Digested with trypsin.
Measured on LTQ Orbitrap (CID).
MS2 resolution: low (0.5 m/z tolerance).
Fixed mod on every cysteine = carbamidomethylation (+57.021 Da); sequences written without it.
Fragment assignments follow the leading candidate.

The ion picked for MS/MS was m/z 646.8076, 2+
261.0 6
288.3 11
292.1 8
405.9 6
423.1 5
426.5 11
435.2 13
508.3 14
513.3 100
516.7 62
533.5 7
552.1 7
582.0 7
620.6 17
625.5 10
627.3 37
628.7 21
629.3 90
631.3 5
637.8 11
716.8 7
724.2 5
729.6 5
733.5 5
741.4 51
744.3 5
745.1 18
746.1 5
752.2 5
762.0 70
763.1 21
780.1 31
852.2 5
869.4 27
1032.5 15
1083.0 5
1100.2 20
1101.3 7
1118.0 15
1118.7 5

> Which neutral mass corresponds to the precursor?
Evaluating 2 × (m/z − 1.00728) gives 1291.601 Da.

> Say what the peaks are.
513.3: y4; 516.7: y8++; 741.4: y6; 627.3: y5; 780.1: b6; 869.4: y7; 1032.5: y8; 435.2: y7++; 637.8: prec-H2O++; 288.3: y2; 552.1: b4; 261.0: b2; 405.9: b3-H2O; 752.2: a6; 724.2: y6-NH3

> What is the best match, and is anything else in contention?
EMYQNNPQLR
Posterior probability: 99%

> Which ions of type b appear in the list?
b2, b4 and b6.

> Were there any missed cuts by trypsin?
None were missed.

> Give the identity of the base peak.
The peak at m/z 513.3 belongs to y4, i.e. the last 4 residues (PQLR), charge 1+.